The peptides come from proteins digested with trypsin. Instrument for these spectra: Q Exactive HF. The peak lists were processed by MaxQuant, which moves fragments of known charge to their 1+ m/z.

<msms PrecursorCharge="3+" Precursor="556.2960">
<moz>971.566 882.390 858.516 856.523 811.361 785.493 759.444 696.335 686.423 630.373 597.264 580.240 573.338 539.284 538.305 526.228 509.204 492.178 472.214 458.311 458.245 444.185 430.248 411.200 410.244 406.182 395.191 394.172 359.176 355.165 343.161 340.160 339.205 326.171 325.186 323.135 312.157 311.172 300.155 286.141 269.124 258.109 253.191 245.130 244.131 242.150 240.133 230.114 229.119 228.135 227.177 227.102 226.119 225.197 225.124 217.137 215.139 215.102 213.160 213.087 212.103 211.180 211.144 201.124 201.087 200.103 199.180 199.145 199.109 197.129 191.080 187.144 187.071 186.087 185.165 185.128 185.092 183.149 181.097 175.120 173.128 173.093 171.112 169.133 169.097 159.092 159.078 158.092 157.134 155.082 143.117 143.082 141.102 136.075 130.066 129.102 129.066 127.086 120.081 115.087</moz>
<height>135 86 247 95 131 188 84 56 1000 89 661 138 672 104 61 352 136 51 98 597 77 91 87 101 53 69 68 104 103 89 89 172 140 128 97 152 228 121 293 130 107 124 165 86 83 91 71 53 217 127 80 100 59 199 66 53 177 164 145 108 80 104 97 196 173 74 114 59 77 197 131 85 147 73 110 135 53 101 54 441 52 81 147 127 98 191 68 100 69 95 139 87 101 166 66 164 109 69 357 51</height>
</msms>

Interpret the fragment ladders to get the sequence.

Precursor: m/z 556.2960; charge: 3+; neutral mass: 1665.866 Da.

Starting from water plus a proton (19.018), the y series reads from the C-terminus:
y1 175.120: +156.102 = R
y? 458.311: +283.191 = a gap, left open
y? 573.338: +115.027 = D
y? 686.423: +113.085 = L/I
y? 785.493: +99.070 = V
y? 856.523: +71.030 = A
y? 971.566: +115.043 = D
From the final y ion to the whole peptide (MH+): 695.31 = a gap, left open

b series | from N-terminus | start H+ (1.007):
b? 155.082: +154.075 = tentatively G + P, order unknown
b? 269.124: +114.042 = N
b? 340.160: +71.036 = A
b? 411.200: +71.040 = A
b? 526.228: +115.028 = D
b? 597.264: +71.036 = A
b? 696.335: +99.071 = V
b? 811.361: +115.026 = D
b? 882.390: +71.029 = A

From these steps alone: [154.075 Da]NAADAVDAVLD[283.191 Da]R. I and L are not distinguished.

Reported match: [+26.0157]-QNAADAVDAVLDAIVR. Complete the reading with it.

Gap 154.075 -> [+26.0157]-Q (154.074)
Gap 283.191 -> AIV (283.190)
Total: 1665.869 Da calculated, 1665.866 Da from the precursor.

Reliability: 90%
Interpreted peaks:
686.423  y6
573.338  y5
597.264  b6
458.311  y4
175.120  y1
526.228  b5
300.155  internal LDA
785.493  y7
340.160  b3
323.135  b3-NH3
580.240  b6-NH3
509.204  b5-NH3
971.566  y9
811.361  b8
286.141  internal DAV
258.109  internal AAD
269.124  b2
394.172  b4-NH3
411.200  b4
158.092  y1-NH3
856.523  y8
155.082  b1
882.390  b9
127.086  a1
696.335  b7